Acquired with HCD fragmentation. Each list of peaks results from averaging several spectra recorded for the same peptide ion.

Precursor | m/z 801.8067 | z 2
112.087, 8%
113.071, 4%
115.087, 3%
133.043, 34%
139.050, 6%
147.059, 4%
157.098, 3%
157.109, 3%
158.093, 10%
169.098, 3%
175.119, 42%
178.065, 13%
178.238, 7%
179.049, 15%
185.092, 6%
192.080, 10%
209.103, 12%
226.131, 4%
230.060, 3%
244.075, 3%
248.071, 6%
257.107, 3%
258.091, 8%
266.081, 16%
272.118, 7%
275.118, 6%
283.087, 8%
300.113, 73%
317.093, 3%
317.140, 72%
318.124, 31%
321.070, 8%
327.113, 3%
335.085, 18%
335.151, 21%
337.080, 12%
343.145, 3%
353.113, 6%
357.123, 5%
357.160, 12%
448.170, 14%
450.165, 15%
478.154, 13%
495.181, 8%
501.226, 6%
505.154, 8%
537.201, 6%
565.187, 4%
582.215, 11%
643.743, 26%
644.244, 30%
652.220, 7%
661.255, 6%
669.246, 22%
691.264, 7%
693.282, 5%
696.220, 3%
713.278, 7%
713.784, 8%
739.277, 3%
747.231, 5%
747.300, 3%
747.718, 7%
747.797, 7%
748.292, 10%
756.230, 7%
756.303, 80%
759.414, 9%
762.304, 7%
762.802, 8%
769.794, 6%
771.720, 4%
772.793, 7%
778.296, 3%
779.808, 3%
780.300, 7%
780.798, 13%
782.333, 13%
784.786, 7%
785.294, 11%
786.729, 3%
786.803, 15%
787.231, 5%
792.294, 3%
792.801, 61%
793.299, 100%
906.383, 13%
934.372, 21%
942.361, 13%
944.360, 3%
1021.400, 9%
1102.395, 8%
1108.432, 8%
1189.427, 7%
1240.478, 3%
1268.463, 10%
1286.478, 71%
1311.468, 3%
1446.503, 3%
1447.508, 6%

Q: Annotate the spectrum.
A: 175.12 y1 +R; 335.15 y2 +C(cam); 495.18 y3 +C(cam); 582.22 y4 +S; 669.25 y5 +S; 782.33 y6 +I; 942.36 y7 +C(cam); 1102.40 y8 +C(cam); 1189.43 y9 +S; 1286.48 y10 +P; 643.74 y10++; 317.14 b2 +C(cam)R; 501.23 b4 +PS; 661.26 b5 +C(cam); 934.37 b7 +C(cam)I; 1021.40 b8 +S; 1108.43 b9 +S; 1268.46 b10 +C(cam); 157.11 y1-H2O; 158.09 y1-NH3; 318.12 y2-NH3; 478.15 y3-NH3; 565.19 y4-NH3; 652.22 y5-NH3; 713.28 y11-NH3++; 300.11 b2-NH3; 133.04 a1; 906.38 a7; 1240.48 a10; 792.80 parent-H2O++; 793.30 parent-NH3++; 157.10 int(PS-CO); 185.09 int(PS); 230.06 int(SC(cam)-H2O); 248.07 int(SC(cam)); 321.07 int(C(cam)C(cam)); 505.15 int(PSC(cam)C(cam)); 112.09 imm. R-NH3; 644.24 y10++ isotope; 713.78 y11-NH3++ isotope

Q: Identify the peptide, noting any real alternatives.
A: C(cam)RPSC(cam)C(cam)ISSC(cam)C(cam)R
Confidence: firm, 99%

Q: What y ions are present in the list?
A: y1, y2, y3, y4, y5, y6, y7, y8, y9 and y10.

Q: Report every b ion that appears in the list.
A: b2, b4, b5, b7, b8, b9 and b10.

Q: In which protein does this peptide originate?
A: Keratin-associated protein 4-3 (KRTAP4-3, Q9BYR4), residues 40 to 51 (not unique: other genes encoding it, 1).

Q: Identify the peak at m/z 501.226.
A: m/z 501.226, ion b4, the first 4 residues (CRPS), charge 1+.